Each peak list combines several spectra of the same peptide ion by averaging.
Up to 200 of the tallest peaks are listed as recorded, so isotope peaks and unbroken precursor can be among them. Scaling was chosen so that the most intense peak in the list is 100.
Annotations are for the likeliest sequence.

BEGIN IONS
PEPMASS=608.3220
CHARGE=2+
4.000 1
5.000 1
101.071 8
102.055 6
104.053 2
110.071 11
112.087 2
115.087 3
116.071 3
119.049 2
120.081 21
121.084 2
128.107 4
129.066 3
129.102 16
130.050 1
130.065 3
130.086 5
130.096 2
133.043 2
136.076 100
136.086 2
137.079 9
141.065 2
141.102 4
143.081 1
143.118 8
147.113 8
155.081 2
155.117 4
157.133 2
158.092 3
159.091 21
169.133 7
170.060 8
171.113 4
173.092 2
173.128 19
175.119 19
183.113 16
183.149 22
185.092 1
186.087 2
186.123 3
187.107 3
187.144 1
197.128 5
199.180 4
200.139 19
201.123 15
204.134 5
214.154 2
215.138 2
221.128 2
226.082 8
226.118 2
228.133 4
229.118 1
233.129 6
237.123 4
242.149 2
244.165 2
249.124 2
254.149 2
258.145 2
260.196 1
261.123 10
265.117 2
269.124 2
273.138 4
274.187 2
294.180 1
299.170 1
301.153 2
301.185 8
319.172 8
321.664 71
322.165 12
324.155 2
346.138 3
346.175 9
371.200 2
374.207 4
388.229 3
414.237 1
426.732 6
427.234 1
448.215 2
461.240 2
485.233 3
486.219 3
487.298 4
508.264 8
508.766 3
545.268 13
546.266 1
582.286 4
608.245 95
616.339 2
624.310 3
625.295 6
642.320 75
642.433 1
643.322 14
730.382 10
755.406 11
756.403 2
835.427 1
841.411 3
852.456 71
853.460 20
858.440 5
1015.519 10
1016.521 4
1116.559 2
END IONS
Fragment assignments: y1 = 175.119; y3 = 319.172; y4 = 448.215; y5 = 545.268; y5²⁺ = 273.138; y6 = 642.320; y6²⁺ = 321.664; y7 = 755.406; y8 = 852.456; y8²⁺ = 426.732; y9 = 1015.519; y9²⁺ = 508.264; y10 = 1116.559; b2 = 201.123; b4 = 461.240; y1-NH3 = 158.092; y6-H2O = 624.310; y6-NH3 = 625.295; y8-NH3 = 835.427; b2-H2O = 183.113; b3-H2O = 346.175; a2 = 173.128; int. YP-CO = 233.129; int. TY-CO = 237.123; int. YP = 261.123; int. TY = 265.117; int. PPE = 324.155; int. YPL = 374.207; E immonium = 102.055; R-NH3 immonium = 112.087; Y immonium = 136.076; Y immonium+i = 137.079; y6²⁺+i = 322.165; y8²⁺+i = 427.234; y9²⁺+i = 508.766; y5+i = 546.266; y6+i = 643.322; y7+i = 756.403; y8+i = 853.460; y9+i = 1016.521
Match: VTYPLPPEGSR
How sure: high
Share of listed intensity explained: 58%

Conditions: The sample comes from Escherichia coli. The fragmentation method was HCD.